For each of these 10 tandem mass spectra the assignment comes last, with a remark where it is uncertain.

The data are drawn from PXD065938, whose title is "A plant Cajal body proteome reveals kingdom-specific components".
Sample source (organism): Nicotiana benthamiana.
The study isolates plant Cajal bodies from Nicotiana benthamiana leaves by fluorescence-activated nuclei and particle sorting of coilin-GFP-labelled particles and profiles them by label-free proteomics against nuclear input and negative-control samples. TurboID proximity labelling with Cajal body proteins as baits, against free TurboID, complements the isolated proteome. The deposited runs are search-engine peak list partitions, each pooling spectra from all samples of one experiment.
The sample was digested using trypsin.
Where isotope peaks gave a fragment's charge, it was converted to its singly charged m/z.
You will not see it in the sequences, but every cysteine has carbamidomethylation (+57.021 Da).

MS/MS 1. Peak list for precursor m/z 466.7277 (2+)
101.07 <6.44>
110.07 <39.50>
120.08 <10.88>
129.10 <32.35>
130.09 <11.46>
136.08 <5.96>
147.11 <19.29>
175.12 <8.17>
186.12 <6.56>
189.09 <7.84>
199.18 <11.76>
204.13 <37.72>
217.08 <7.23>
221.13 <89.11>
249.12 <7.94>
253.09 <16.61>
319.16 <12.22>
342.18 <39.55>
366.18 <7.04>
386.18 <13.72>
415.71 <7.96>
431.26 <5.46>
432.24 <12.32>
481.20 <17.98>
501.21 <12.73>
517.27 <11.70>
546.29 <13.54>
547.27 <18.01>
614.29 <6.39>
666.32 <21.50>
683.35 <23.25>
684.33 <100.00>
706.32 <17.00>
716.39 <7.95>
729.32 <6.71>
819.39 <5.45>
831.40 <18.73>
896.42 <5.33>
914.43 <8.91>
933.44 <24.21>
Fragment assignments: y1 at 147.11; y2 at 204.13; y3 at 319.16; y4 at 432.24; y5 at 547.27; y6 at 684.33; y7 at 831.40; b2 at 249.12; b3 at 386.18; b4 at 501.21; b5 at 614.29; b6 at 729.32; y1-H2O at 129.10; y1-NH3 at 130.09; y2-H2O at 186.12; y6-H2O at 666.32; a2 at 221.13; internal HD at 253.09; internal HDL at 366.18; internal HDLN(+0.98) at 481.20; imm(H) at 110.07; imm(F) at 120.08
First choice: TFHDLN(+0.98)GK (confidence 0.99)
Share of listed intensity explained: 70%; Cleavages seen: 7 of 7; Residues whose order the peaks leave open: none

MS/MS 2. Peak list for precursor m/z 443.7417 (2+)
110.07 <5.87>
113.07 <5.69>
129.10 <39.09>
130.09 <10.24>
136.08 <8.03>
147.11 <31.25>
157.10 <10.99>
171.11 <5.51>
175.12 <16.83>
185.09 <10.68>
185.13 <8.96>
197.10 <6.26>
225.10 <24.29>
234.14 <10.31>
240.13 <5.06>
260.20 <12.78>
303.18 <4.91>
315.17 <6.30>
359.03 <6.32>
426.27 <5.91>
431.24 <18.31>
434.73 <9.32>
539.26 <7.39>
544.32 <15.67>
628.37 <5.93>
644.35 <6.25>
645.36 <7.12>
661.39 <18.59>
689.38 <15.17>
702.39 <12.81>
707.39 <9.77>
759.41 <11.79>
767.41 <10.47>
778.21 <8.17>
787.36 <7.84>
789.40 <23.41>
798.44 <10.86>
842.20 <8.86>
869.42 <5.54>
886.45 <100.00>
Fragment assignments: y1 at 147.11; y2 at 234.14; y6 at 661.39; y7 at 798.44; b2 at 225.10; b5 at 539.26; y1-H2O at 129.10; y1-NH3 at 130.09; a2 at 197.10; p-NH3^2 at 434.73; internal SVQ at 315.17; imm(H) at 110.07
First choice: SHSVQISK at M+1 (confidence 0.90)
Share of listed intensity explained: 33%; Cleavages seen: 5 of 7; Residues whose order the peaks leave open: S3-Q5

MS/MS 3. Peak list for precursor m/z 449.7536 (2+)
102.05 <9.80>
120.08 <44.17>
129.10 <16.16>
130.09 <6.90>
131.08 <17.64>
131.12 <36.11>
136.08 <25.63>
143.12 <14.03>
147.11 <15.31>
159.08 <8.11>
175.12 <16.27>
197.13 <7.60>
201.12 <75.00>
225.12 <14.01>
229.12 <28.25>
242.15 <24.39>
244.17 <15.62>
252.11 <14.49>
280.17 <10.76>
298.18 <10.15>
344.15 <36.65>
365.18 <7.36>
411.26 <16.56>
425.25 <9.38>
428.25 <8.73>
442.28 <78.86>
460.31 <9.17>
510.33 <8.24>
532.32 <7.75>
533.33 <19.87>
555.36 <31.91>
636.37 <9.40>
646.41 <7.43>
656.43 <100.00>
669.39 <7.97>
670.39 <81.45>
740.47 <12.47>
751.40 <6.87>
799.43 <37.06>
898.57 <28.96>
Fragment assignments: y1 at 175.12; y4 at 442.28; y5 at 555.36; y6 at 670.39; y7 at 799.43; b2 at 229.12; b3 at 344.15; y4-NH3 at 425.25; a2 at 201.12; imm(E) at 102.05
First choice: VEDIPGLR (confidence 0.90)
Share of listed intensity explained: 43%; Cleavages seen: 5 of 7; Residues whose order the peaks leave open: P5-L7

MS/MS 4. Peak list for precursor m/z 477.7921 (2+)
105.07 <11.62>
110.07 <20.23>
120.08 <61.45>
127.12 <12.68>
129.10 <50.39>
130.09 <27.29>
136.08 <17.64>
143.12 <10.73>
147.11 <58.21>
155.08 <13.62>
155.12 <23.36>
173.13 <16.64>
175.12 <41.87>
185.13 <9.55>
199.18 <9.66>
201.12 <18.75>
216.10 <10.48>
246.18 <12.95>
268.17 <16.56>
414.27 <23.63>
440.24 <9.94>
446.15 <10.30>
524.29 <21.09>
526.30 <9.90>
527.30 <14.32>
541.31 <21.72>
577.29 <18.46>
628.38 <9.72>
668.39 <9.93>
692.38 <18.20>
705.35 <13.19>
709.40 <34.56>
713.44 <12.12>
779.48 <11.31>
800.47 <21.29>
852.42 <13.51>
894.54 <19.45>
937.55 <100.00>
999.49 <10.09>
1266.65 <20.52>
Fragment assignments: y1 at 147.11; y2 at 246.18; y4 at 414.27; y6 at 713.44; y7 at 800.47; b1 at 155.12; b4 at 541.31; b6 at 709.40; y1-H2O at 129.10; y1-NH3 at 130.09; b4-NH3 at 524.29; b6-NH3 at 692.38; a1 at 127.12; internal PAV at 268.17
First choice: (+26.02)-KSWIPAVK (confidence 0.90)
Share of listed intensity explained: 41%; Cleavages seen: 5 of 7; Residues whose order the peaks leave open: W3-I4, P5-A6

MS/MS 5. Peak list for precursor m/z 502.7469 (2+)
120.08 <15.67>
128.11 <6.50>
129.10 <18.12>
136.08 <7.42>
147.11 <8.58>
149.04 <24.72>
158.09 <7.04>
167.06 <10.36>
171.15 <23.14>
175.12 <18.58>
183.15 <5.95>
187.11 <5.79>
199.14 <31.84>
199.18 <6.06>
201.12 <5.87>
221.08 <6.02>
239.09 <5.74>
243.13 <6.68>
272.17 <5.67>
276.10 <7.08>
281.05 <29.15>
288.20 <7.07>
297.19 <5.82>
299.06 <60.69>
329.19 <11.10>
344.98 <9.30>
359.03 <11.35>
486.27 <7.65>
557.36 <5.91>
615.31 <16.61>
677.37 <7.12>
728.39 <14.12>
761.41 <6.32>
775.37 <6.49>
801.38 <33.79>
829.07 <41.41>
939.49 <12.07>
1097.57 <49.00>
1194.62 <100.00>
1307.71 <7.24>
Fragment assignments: y1 at 175.12; y2 at 272.17; y4 at 486.27; y5 at 615.31; y6 at 728.39; b3 at 276.10; y1-NH3 at 158.09
First choice: GAM(+15.99)IEDVPR at M+1 (confidence 0.80)

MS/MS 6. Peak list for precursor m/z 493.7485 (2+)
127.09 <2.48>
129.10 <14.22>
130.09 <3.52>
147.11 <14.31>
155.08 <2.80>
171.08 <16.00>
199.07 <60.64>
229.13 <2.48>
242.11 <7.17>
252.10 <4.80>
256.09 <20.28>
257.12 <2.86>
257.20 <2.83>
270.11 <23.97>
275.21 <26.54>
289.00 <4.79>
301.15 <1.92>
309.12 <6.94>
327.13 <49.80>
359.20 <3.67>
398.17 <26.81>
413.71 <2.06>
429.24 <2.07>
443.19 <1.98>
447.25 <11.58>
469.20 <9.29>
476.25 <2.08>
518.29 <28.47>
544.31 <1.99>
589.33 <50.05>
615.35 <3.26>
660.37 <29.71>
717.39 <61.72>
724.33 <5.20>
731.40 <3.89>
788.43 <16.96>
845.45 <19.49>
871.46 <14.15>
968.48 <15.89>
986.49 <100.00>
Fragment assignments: y1 at 147.11; y2 at 275.21; y4 at 447.25; y5 at 518.29; y6 at 589.33; y7 at 660.37; y8 at 717.39; y8^2 at 359.20; y9 at 788.43; y10 at 845.45; b2 at 199.07; b3 at 270.11; b4 at 327.13; b5 at 398.17; b6 at 469.20; y1-H2O at 129.10; y1-NH3 at 130.09; y2-H2O at 257.20; b3-H2O at 252.10; b4-H2O at 309.12; a2 at 171.08; a3 at 242.11; p at 986.49; internal GAGA at 257.12; internal GDK at 301.15
First choice: (+26.02)-DGAGAAAGDKK (confidence 0.90)
Share of listed intensity explained: 87%; Cleavages seen: 9 of 10; Residues whose order the peaks leave open: G8-D9

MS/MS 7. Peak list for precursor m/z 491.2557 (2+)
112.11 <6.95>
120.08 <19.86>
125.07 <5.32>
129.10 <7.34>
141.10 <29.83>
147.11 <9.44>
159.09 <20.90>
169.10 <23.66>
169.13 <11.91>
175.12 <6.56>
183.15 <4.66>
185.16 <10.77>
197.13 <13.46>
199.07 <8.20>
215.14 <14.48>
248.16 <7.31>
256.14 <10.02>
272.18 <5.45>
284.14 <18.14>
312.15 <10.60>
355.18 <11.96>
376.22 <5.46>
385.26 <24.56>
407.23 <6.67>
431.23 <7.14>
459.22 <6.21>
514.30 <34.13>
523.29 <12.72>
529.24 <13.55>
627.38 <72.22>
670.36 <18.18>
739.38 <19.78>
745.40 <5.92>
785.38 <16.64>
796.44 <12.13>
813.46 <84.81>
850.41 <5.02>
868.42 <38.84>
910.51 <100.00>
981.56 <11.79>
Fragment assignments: nothing assigned
First choice: not identified

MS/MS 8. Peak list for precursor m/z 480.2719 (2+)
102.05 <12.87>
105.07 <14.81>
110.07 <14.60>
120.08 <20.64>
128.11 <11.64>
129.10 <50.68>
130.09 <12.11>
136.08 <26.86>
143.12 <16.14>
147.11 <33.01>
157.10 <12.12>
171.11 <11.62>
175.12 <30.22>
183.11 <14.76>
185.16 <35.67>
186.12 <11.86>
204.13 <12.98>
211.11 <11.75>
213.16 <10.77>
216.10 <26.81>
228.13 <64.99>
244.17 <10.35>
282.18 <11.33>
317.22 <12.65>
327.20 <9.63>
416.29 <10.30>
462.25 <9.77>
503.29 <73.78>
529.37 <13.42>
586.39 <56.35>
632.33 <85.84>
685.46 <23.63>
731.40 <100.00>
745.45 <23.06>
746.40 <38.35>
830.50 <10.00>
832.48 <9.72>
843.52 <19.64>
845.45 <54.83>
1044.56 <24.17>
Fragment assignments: y1 at 175.12; y5 at 503.29; y6 at 632.33; y7 at 731.40; y8 at 845.45; b2 at 228.13; b3 at 327.20; b2-NH3 at 211.11; imm(E) at 102.05
First choice: INVEGAISR at M+1 (confidence 0.98)
Share of listed intensity explained: 42%; Cleavages seen: 5 of 8; Residues whose order the peaks leave open: G5-S8

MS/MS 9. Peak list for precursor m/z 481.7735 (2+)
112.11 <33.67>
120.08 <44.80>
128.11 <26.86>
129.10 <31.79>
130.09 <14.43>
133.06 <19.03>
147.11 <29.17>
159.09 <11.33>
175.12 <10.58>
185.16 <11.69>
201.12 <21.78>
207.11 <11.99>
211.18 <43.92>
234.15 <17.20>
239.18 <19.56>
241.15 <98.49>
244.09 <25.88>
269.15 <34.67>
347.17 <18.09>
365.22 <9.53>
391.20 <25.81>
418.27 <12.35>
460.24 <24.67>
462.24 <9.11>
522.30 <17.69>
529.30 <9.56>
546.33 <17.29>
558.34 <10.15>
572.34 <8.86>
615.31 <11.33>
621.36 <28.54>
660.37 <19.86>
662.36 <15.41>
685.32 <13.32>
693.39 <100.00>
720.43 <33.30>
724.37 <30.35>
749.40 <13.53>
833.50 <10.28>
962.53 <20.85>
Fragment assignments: y1 at 147.11; y3 at 391.20; y4 at 462.24; y6 at 724.37; b2 at 239.18; b5 at 572.34; y1-H2O at 129.10; y1-NH3 at 130.09; y6-CH4SO at 660.37; a1 at 112.11; a2 at 211.18; p at 962.53
First choice: (+26.02)-IVYVAPM(+15.99)K (confidence 0.80)

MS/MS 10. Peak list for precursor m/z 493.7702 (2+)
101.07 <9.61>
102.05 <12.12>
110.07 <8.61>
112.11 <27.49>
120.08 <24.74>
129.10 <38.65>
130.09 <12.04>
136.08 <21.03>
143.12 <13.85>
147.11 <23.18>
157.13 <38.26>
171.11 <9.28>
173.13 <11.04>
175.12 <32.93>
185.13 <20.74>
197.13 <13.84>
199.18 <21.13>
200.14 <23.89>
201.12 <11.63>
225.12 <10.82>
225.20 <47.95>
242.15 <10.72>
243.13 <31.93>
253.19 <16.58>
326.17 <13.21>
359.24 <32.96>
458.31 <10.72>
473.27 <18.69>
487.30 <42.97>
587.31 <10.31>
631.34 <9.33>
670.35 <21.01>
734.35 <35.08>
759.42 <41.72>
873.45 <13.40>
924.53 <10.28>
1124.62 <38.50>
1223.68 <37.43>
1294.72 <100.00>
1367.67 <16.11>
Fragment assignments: y1 at 147.11; y4 at 473.27; y5 at 587.31; y6 at 734.35; b2 at 253.19; y1-H2O at 129.10; y1-NH3 at 130.09; y6-CH4SO at 670.35; a1 at 112.11; a2 at 225.20; imm(Q) at 101.07
First choice: (+26.02)-LLM(+15.99)NPQTK (confidence 0.40)